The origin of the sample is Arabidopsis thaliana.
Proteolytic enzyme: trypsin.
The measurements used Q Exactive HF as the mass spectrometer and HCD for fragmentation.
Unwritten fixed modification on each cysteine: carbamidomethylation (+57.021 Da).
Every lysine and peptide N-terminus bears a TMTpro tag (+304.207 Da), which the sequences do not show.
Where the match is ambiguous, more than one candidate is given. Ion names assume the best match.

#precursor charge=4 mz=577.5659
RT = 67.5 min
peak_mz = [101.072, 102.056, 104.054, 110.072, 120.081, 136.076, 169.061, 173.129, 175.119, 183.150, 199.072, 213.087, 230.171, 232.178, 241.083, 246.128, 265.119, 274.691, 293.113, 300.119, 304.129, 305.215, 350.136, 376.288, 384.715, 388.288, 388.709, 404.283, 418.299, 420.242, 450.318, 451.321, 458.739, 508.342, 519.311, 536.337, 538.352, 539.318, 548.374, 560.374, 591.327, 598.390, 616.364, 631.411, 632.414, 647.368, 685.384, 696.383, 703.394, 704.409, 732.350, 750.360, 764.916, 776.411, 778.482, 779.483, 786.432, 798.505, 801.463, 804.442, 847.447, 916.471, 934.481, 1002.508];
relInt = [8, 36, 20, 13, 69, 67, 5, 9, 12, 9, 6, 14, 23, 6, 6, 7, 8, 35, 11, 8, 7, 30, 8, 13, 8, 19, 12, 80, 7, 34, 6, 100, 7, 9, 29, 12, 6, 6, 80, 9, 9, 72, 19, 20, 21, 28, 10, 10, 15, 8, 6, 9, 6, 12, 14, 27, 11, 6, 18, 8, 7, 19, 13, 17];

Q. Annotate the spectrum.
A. 451.32 -> y1, 548.37 -> y2, 136.08 -> immonium Y, 102.06 -> immonium E, 274.69 -> y2++, 420.24 -> b1, 305.22 -> whole tag, 519.31 -> b2, 647.37 -> b3, 916.47 -> b6-H2O, 934.48 -> b6, 776.41 -> b4, 101.07 -> immonium Q, 350.14 -> int(YEG), 847.45 -> b5

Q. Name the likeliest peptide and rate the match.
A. DVQEASVYEGYTLPK [99%]
Likely co-fragmented peptide: VPDSTESIFK (3+, m/z 577.67): 598.39 -> y2, 616.36 -> b3, 703.39 -> b4, 798.51 -> y4, 804.44 -> b5